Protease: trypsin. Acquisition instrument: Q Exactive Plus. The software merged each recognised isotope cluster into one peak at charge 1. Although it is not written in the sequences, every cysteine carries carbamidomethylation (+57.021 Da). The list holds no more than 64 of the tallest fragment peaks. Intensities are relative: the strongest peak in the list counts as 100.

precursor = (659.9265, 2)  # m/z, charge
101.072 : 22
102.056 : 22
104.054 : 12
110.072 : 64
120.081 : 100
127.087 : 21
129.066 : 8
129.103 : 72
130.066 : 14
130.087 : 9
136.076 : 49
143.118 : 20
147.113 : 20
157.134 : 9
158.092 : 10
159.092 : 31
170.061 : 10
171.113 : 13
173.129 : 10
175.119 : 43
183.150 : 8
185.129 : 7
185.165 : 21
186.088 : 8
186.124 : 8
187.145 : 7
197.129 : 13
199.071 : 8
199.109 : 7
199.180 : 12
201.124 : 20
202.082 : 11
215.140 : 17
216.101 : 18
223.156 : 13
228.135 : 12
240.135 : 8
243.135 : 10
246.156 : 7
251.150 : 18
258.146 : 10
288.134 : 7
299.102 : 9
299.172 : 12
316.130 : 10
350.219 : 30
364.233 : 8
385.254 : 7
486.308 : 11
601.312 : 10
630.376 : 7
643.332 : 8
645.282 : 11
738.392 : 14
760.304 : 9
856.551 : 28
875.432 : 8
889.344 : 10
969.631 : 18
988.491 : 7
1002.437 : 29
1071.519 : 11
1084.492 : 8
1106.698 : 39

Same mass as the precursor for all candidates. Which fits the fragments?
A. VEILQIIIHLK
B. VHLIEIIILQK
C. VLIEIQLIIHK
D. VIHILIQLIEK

Option D: VIHILIQLIEK. How many b and y ions does each candidate match? 1 for A, 4 for B, 2 for C and 6 for D.

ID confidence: very high
Marked peaks:
- immonium Q, 101.072
- immonium E, 102.056
- immonium H, 110.072
- y1-H2O, 129.103
- y1-NH3, 130.087
- y1, 147.113
- a2, 185.165
- y2-H2O, 258.146
- b3, 350.219
- int(IHI), 364.233
- y5, 630.376
- y7, 856.551
- y8, 969.631
- y9, 1106.698